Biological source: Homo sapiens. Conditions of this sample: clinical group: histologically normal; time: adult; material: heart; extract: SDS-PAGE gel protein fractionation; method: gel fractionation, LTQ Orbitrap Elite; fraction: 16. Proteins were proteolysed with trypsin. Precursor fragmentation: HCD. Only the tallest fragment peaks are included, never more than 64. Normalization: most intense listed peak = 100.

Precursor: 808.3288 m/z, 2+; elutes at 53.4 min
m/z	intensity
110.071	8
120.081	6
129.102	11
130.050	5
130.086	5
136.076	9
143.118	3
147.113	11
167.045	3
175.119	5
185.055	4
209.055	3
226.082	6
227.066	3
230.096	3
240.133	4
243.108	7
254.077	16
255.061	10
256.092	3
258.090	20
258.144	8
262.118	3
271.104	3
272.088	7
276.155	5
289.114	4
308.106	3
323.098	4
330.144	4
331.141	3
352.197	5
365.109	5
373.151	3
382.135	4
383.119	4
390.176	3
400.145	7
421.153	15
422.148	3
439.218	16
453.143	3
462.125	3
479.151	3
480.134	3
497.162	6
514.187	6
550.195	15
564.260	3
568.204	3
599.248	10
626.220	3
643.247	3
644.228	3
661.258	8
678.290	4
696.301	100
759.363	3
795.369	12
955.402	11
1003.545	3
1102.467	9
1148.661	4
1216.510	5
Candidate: (ac)-DNQNFC(cam)VPC(cam)YEK (confidence 99%)
Modifications: acetylation on the N-terminus, carbamidomethylation on C6 and carbamidomethylation on C9; Formula: C68H98N18O24S2; Source protein: Four and a half LIM domains protein 2 (FHL2, Q14192); Protein positions: 145-156; Protein's organism: Homo sapiens
Labelled peaks:
110.071	8	n/a
120.081	6	imm F
129.102	11	y1-18
130.050	5	a1
130.086	5	y1-17
136.076	9	imm Y
143.118	3	n/a
147.113	11	y1
167.045	3	n/a
175.119	5	n/a
185.055	4	n/a
209.055	3	n/a
226.082	6	n/a
227.066	3	n/a
230.096	3	int PC(cam)-28
240.133	4	n/a
243.108	7	int NQ
254.077	16	b2-18
255.061	10	b2-17
256.092	3	n/a
258.090	20	int PC(cam)
258.144	8	y2-18
262.118	3	int NF
271.104	3	n/a
272.088	7	b2
276.155	5	y2
289.114	4	n/a
308.106	3	int FC(cam)
323.098	4	n/a
330.144	4	n/a
331.141	3	n/a
352.197	5	n/a
365.109	5	n/a
373.151	3	n/a
382.135	4	b3-18
383.119	4	b3-17
390.176	3	int QNF
400.145	7	b3
421.153	15	int PC(cam)Y
422.148	3	int NFC(cam)
439.218	16	y3
453.143	3	int C(cam)YE
462.125	3	n/a
479.151	3	n/a
480.134	3	n/a
497.162	6	b4-17
514.187	6	b4
550.195	15	int PC(cam)YE
564.260	3	n/a
568.204	3	n/a
599.248	10	y4
626.220	3	n/a
643.247	3	b5-18
644.228	3	b5-17
661.258	8	b5
678.290	4	y5-18
696.301	100	y5
759.363	3	n/a
795.369	12	y6
955.402	11	y7
1003.545	3	n/a
1102.467	9	y8
1148.661	4	n/a
1216.510	5	y9